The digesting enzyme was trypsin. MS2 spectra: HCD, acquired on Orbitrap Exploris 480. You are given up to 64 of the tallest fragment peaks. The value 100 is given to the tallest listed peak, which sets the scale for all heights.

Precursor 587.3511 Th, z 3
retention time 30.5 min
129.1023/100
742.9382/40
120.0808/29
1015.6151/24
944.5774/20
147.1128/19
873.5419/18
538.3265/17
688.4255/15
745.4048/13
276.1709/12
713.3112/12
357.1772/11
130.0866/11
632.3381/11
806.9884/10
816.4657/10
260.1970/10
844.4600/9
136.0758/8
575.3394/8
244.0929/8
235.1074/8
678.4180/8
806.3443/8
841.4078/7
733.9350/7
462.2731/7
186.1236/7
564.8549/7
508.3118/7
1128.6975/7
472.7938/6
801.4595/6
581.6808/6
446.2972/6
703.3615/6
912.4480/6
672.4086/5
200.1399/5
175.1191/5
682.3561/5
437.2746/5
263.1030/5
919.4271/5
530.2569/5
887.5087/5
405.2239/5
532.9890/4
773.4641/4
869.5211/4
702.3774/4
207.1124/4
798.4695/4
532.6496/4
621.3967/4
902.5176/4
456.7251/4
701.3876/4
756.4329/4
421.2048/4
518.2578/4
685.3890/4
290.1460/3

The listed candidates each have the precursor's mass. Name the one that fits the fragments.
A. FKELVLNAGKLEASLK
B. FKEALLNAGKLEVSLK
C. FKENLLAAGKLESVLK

(C)
Matched b and y ion counts: 6 for A, 15 for B and 22 for C.

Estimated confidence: 0.99
Marked peaks: 120.0808: imm F, 129.1023: y1-H2O, 130.0866: y1-NH3, 147.1128: y1, 186.1236: internal GK, 244.0929: internal EN, 260.1970: y2, 276.1709: b2, 357.1772: internal ENL, 437.2746: y8^2, 446.2972: y4, 472.7938: y9^2, 508.3118: y10^2, 538.3265: y15^3, 564.8549: y11^2, 575.3394: y5, 621.3967: y12^2, 632.3381: b5, 678.4180: y13^2, 688.4255: y6, 701.3876: b13^2, 733.9350: y14-H2O^2, 742.9382: y14^2, 798.4695: b15-H2O^2, 806.9884: y15^2, 816.4657: b7, 873.5419: y8, 887.5087: b8, 944.5774: y9, 1015.6151: y10, 1128.6975: y11